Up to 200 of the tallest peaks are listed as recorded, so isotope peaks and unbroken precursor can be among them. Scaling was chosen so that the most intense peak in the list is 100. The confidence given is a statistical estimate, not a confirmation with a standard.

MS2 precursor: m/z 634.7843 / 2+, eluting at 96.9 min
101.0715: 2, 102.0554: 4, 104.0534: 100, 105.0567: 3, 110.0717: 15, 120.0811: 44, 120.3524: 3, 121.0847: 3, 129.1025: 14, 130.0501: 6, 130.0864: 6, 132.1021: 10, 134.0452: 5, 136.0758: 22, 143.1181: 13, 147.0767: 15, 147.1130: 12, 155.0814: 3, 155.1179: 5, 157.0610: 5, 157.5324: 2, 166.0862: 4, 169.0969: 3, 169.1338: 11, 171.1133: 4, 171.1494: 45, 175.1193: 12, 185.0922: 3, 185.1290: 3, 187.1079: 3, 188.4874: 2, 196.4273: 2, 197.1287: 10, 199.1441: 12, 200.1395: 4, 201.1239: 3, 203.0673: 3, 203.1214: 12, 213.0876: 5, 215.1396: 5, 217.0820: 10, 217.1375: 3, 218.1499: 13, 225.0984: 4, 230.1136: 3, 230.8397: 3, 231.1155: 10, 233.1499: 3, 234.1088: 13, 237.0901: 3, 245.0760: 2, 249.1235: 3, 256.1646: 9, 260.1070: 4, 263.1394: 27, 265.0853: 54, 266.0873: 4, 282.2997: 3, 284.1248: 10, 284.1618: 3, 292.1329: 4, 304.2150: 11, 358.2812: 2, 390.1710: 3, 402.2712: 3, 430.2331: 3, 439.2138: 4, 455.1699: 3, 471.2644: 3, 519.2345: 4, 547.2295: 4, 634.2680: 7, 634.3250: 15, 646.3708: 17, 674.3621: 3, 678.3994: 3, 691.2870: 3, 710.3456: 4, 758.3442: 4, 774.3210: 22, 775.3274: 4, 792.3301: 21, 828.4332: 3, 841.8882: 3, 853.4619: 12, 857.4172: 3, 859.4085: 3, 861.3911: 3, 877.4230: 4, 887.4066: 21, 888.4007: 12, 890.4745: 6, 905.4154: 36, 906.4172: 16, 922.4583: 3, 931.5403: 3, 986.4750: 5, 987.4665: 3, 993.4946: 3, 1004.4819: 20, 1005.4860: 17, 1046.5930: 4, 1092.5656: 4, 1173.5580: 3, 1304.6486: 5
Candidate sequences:
  FFDHSGTLVMD, confident
Mods: none
Elemental formula: C57H81N13O18S
Calculated mass: 1267.5543 Da
Intensity explained: 47%
Backbone bonds with an ion: 6 of 10
From protein: Signal peptidase complex subunit 2 (SPCS2, Q15005)
Taxon: Homo sapiens
Cleavage: one end was not made by the enzyme
Residues whose order the peaks leave open: F1-H4, S5-G6
Ions assigned: {"134.0452": "y1", "265.0853": "y2", "547.2295": "b4", "691.2870": "b6", "792.3301": "b7", "905.4154": "b8", "1004.4819": "b9", "774.3210": "b7-18", "887.4066": "b8-18", "986.4750": "b9-18", "519.2345": "a4", "877.4230": "a8", "197.1287": "int(TL-18)", "203.1214": "int(VM-28)", "215.1396": "int(TL)", "225.0984": "int(HS)", "231.1155": "int(VM)", "104.0534": "imm(M)", "110.0717": "imm(H)", "120.0811": "imm(F)", "105.0567": "imm(M) iso1", "121.0847": "imm(F) iso1", "266.0873": "y2 iso1", "775.3274": "b7-18 iso1", "906.4172": "b8 iso1", "1005.4860": "b9 iso1"}

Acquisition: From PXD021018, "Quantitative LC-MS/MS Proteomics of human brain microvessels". Source species: Homo sapiens. The peptides come from proteins digested with trypsin. Acquired on Q Exactive HF with HCD.